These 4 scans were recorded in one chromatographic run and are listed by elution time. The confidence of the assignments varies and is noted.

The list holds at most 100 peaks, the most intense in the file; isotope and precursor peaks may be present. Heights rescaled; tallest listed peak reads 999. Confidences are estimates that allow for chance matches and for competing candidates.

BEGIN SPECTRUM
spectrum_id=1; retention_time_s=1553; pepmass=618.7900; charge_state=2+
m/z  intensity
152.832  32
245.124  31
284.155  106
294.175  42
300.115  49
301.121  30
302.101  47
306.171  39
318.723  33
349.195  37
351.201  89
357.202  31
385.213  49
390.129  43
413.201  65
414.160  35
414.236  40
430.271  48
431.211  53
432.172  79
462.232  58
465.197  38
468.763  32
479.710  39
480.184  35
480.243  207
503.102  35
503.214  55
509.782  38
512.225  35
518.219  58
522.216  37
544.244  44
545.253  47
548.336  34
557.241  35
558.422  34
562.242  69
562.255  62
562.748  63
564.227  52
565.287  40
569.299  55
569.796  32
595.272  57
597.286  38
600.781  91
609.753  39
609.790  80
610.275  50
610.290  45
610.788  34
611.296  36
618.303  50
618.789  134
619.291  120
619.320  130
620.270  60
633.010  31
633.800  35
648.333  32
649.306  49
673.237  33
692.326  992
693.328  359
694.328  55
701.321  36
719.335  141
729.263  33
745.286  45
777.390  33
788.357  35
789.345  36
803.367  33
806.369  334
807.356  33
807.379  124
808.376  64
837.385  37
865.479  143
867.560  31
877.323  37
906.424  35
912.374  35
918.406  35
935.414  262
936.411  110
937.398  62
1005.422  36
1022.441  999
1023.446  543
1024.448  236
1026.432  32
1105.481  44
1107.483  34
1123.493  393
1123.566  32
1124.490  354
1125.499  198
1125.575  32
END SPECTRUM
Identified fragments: y9 = 1022.441, y6 = 692.326, y9 isotope = 1023.446, y10 = 1123.493, y6 isotope = 693.328, y10 isotope = 1124.490, y7 = 806.369, y8 = 935.414, y9 2nd isotope = 1024.448, y4 = 480.243, y10 2nd isotope = 1125.499, prec(2+) = 618.789, y7 isotope = 807.379, prec(2+) isotope = 619.291, y8 isotope = 936.411, b3-H2O = 284.155, y3 = 351.201, prec-H2O(2+) = 609.790, TSEN internal = 432.172, b4-H2O = 413.201, y7 2nd isotope = 808.376, y10(2+) = 562.255, y4-H2O = 462.232, y5 = 595.272, y9-NH3(2+) = 503.214, y6 2nd isotope = 694.328, b4 = 431.211, prec-NH3(2+) = 610.275, b5 = 545.253, DEG internal = 302.101, prec-H2O(2+) isotope = 610.290, y10-H2O = 1105.481, y9-NH3 = 1005.422, y7-NH3 = 789.345, y7-H2O = 788.357, prec-H2O(2+) 2nd isotope = 610.788
Possible sequences:
- ITSENPDEGFK: almost certain
Backbone bonds with an ion: 8 of 10

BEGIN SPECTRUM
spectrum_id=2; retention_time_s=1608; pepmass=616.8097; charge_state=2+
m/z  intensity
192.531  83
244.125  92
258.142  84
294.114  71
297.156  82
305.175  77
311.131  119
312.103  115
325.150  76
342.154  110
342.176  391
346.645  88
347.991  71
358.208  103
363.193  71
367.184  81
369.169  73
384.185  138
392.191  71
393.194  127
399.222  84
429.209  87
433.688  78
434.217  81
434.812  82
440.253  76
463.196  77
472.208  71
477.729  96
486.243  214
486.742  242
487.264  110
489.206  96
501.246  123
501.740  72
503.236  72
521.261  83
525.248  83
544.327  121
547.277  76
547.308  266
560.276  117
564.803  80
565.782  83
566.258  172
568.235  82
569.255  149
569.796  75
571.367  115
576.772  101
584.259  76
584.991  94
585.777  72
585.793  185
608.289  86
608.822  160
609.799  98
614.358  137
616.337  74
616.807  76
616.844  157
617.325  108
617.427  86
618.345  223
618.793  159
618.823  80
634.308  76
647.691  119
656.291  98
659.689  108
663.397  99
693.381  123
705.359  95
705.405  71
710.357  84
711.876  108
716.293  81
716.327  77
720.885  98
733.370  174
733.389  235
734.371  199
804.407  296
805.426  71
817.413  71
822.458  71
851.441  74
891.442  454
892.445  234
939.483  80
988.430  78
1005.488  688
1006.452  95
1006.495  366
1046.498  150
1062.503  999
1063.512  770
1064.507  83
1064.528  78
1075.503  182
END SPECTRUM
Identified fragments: y11 = 1062.503, y11 isotope = 1063.512, y10 = 1005.488, y9 = 891.442, b3 = 342.176, y10 isotope = 1006.495, y8 = 804.407, y5 = 547.308, y9 isotope = 892.445, y7 = 733.370, b4 = 429.209, prec-NH3(2+) = 608.289, y11 2nd isotope = 1064.507, y7(2+) = 367.184, y4 = 434.217, y3 = 305.175, b3-NH3 = 325.150, prec(2+) = 616.807, y10(2+) = 503.236
Possible sequences:
- (cam)-LGNSADALESAK: more likely than not

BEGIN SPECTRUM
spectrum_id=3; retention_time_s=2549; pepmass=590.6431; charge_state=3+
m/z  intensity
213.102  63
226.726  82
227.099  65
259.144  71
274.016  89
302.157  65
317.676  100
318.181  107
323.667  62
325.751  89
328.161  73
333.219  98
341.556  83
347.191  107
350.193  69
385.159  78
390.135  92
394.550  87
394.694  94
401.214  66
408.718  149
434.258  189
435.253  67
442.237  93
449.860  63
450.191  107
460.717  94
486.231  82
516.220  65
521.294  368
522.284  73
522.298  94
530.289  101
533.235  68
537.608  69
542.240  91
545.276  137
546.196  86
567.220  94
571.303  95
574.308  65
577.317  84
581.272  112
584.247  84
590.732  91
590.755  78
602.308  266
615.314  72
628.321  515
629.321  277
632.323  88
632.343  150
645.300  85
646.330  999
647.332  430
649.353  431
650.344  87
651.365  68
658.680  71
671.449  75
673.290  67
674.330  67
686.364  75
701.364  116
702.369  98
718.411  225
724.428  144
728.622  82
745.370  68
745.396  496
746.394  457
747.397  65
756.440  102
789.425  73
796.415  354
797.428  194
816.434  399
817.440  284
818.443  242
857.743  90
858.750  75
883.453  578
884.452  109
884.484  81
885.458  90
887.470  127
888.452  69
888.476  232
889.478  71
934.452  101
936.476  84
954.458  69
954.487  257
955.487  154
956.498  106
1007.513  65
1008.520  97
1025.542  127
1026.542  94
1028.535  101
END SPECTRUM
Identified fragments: b5 = 646.330, y8 = 883.453, b5-H2O = 628.321, b6 = 745.396, b6 isotope = 746.394, y6 = 649.353, b5 isotope = 647.332, b7 = 816.434, y5 = 521.294, y7 = 796.415, b7 isotope = 817.440, b5-H2O isotope = 629.321, y9 = 954.487, b7 2nd isotope = 818.443, y4 = 434.258, y9 isotope = 955.487, b7(2+) = 408.718, b4 = 545.276, y10 = 1025.542, b8 = 887.470, y8 isotope = 884.452, y9 2nd isotope = 956.498, y3 = 333.219, y5 isotope = 522.298, y10 isotope = 1026.542, y8(2+) = 442.237, prec(2+) = 885.458, y6-NH3 = 632.323, y9-H2O = 936.476, b6 2nd isotope = 747.397, y10-H2O = 1007.513, b5(2+) = 323.667
Possible sequences:
- (cam)-SRPFTVAASFQSTSVK: more likely than not

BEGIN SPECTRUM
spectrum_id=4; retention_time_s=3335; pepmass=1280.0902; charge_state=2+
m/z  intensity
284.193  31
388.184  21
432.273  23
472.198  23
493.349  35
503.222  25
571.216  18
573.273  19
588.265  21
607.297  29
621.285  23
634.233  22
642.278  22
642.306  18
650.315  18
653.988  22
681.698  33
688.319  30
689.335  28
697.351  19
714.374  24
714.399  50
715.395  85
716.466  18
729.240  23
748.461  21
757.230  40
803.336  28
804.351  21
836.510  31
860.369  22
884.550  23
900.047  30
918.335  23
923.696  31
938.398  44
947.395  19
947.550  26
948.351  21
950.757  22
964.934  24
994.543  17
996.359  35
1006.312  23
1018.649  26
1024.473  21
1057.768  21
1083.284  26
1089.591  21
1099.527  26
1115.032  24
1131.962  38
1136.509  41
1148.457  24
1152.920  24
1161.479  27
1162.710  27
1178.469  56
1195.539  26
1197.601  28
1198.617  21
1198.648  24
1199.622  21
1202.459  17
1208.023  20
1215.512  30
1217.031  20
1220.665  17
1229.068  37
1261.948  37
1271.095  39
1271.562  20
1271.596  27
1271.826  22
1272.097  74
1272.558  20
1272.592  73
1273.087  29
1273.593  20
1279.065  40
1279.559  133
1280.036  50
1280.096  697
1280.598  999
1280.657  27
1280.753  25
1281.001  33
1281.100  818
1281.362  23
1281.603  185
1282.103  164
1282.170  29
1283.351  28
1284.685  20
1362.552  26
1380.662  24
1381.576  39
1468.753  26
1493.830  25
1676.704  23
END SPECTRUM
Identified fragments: prec(2+) isotope = 1280.598, prec(2+) = 1280.096, prec-H2O(2+) 2nd isotope = 1272.097, prec-H2O(2+) 3rd isotope = 1272.592, y6 = 714.399, prec-H2O(2+) = 1271.095, b7 = 688.319, prec-H2O(2+) isotope = 1271.596, y14 = 1468.753, b9 = 860.369, b10 = 947.395
Possible sequences:
- AVSEDVSN(deam)GSSGSPSPGDTLPWNLGK: about even

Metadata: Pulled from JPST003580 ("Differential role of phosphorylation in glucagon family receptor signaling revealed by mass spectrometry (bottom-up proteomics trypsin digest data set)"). The sample was prepared from Homo sapiens. Experimental condition: strain: FreeStyle 293-F; material: cells; treatment: biotinylated GCGR agonist; dose: 1 µM; time: 10 min. The protein sample was treated with trypsin for digestion.